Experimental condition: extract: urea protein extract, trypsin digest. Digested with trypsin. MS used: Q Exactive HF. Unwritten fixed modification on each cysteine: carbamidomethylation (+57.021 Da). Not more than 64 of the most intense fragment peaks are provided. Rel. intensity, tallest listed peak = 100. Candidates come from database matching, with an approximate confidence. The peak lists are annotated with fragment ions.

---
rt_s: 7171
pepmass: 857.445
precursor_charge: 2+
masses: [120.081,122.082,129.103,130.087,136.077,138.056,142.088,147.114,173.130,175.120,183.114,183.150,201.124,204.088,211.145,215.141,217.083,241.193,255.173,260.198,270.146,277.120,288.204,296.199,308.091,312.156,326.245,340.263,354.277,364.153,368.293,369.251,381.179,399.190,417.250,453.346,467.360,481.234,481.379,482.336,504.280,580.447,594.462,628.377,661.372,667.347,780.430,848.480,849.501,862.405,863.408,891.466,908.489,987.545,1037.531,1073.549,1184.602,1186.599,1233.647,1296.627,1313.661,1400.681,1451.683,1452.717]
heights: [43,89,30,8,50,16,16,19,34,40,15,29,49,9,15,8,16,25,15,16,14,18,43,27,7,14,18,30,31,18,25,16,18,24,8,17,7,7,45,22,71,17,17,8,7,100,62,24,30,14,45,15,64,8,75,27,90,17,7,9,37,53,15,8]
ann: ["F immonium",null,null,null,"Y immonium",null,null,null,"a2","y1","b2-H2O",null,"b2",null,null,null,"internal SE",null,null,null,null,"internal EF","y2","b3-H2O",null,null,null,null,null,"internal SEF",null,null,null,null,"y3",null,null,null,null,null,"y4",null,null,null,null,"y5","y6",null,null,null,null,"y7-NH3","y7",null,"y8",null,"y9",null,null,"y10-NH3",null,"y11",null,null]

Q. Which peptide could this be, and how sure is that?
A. LSLSEFEQLYSELR - very strong

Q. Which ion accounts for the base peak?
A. The peak at m/z 667.347 belongs to y5, i.e. the last 5 residues (YSELR), charge 1+.